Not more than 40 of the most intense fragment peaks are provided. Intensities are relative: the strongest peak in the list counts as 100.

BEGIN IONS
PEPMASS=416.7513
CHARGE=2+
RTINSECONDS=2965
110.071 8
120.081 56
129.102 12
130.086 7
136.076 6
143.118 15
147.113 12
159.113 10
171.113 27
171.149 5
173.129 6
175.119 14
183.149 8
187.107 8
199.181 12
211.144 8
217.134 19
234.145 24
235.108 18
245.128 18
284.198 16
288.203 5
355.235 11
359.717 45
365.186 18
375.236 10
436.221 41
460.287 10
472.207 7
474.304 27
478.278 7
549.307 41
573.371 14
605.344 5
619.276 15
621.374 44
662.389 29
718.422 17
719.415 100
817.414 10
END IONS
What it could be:
1) LGLLAMSK (99%)
Molecular formula: C37H69N9O10S
Share of listed intensity explained: 46%
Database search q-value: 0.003
From protein: AP-3 complex subunit delta-1 (Ap3d1, O54774)
Location: 322-329
Taxon: Mus musculus
Measured neutral mass: 831.488 Da
Termini: one end was not made by the enzyme
Order taken from the database: none
Fragment annotation: 147.113 = y1 +K, 234.145 = y2 +S, 365.186 = y3 +M, 436.221 = y4 +A, 549.307 = y5 +L, 662.389 = y6 +L, 719.415 = y7 +G, 171.113 = b2 +LG, 284.198 = b3 +L, 129.102 = y1-18, 130.086 = y1-17, 143.118 = a2, 355.235 = internal-GLLA

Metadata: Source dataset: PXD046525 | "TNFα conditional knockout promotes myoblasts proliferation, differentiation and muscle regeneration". Sample organism: Mus musculus. Nuclear/cytoplasmic protein kit extraction, sonication, acetone precipitation, trypsin digestion, DTT/IAA; nanoLC (EASY-nLC 1200, 25 cm C18, 90 min gradient) on Orbitrap Exploris 480 with FAIMS (-45/-65 V), DDA top-25 HCD. Proteins were digested with trypsin. MS2 spectra: HCD, acquired on Orbitrap Exploris 480.